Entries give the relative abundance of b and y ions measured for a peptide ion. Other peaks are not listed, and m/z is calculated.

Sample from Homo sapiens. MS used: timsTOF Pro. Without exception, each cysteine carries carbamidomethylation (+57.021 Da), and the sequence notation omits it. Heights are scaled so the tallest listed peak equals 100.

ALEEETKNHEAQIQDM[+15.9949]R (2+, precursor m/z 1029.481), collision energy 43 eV
322.154 [54] [y2]
565.240 [30] [y4]
673.304 [62] [b6]
678.324 [48] [y5]
801.399 [100] [b7]
915.442 [15] [b8]
1143.521 [11] [y9]
1257.564 [43] [y10]
1380.639 [11] [b12]

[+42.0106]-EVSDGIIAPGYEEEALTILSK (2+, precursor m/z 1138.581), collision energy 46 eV
271.129 [67] [b2]
347.229 [34] [y3]
460.313 [46] [y4]
473.188 [53] [b4]
530.209 [100] [b5]
561.361 [40] [y5]
643.293 [89] [b6]
674.445 [32] [y6]
745.482 [36] [y7]
756.377 [66] [b7]
827.415 [53] [b8]
1003.567 [36] [y9]
1132.610 [35] [y10]
1273.595 [10] [b12]
1449.747 [43] [y13]
1520.784 [16] [y14]
1633.868 [8] [y15]

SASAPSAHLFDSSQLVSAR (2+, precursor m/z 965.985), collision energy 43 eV
317.146 [16] [b4]
432.257 [47] [y4]
545.341 [49] [y5]
572.267 [57] [b7]
709.326 [100] [b8]
760.431 [80] [y7]
822.410 [100] [b9]
847.463 [64] [y8]
1109.559 [37] [y10]
1517.771 [32] [y14]
1614.823 [35] [y15]

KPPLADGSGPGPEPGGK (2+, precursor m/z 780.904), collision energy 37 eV
358.208 [69] [y4]
487.251 [44] [y5]
584.304 [57] [y6]
622.356 [66] [b6]
641.325 [28] [y7]
738.378 [43] [y8]
920.484 [26] [b10]
977.505 [42] [b11]
1203.600 [100] [b13]
1335.654 [20] [y15]

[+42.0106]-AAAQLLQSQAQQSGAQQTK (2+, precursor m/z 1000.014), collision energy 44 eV
248.160 [25] [y2]
256.129 [31] [b3]
376.219 [21] [y3]
384.188 [86] [b4]
497.272 [100] [b5]
504.278 [29] [y4]
575.315 [26] [y5]
610.356 [58] [b6]
632.336 [41] [y6]
719.368 [48] [y7]
738.414 [51] [b7]
825.446 [37] [b8]
847.427 [46] [y8]
953.505 [14] [b9]
975.485 [18] [y9]
1024.542 [14] [b10]
1046.522 [21] [y10]
1152.601 [4] [b11]
1174.581 [7] [y11]
1261.613 [22] [y12]
1280.659 [16] [b12]
1367.691 [7] [b13]
1389.672 [15] [y13]
1495.750 [22] [b15]
1502.756 [3] [y14]
1615.840 [18] [y15]
1623.808 [7] [b16]

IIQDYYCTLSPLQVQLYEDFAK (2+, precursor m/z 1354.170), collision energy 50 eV
355.234 [45] [b3]
365.218 [21] [y3]
470.261 [67] [b4]
480.245 [54] [y4]
609.288 [49] [y5]
633.324 [100] [b5]
772.351 [76] [y6]
796.388 [62] [b6]
885.435 [19] [y7]
956.418 [47] [b7]
1013.494 [41] [y8]
1057.466 [42] [b8]
1170.550 [12] [b9]
1257.582 [36] [b10]
1353.705 [65] [y11]
1354.635 [44] [b11]
1450.758 [23] [y12]
1467.719 [52] [b12]
1537.790 [21] [y13]
1650.874 [46] [y14]

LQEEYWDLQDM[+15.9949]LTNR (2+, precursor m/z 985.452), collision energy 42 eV
242.150 [65] [b2]
289.162 [50] [y2]
371.193 [38] [b3]
390.210 [100] [y3]
500.235 [46] [b4]
503.294 [18] [y4]
650.329 [28] [y5]
663.298 [72] [b5]
765.356 [41] [y6]
849.378 [26] [b6]
893.415 [42] [y7]
964.405 [6] [b7]
1006.499 [27] [y8]
1077.489 [28] [b8]
1121.526 [47] [y9]
1205.547 [19] [b9]
1307.605 [9] [y10]
1320.574 [32] [b10]
1599.711 [18] [y12]

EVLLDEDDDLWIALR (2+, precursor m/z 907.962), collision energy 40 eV
229.118 [30] [b2]
288.203 [38] [y2]
342.202 [61] [b3]
359.240 [61] [y3]
455.286 [34] [b4]
472.324 [100] [y4]
570.313 [33] [b5]
658.404 [27] [y5]
699.356 [13] [b6]
771.488 [25] [y6]
814.383 [13] [b7]
886.515 [11] [y7]
929.410 [17] [b8]
1001.541 [14] [y8]
1044.437 [32] [b9]
1116.568 [27] [y9]
1157.521 [13] [b10]
1245.611 [27] [y10]
1343.600 [12] [b11]
1360.638 [24] [y11]
1473.722 [5] [y12]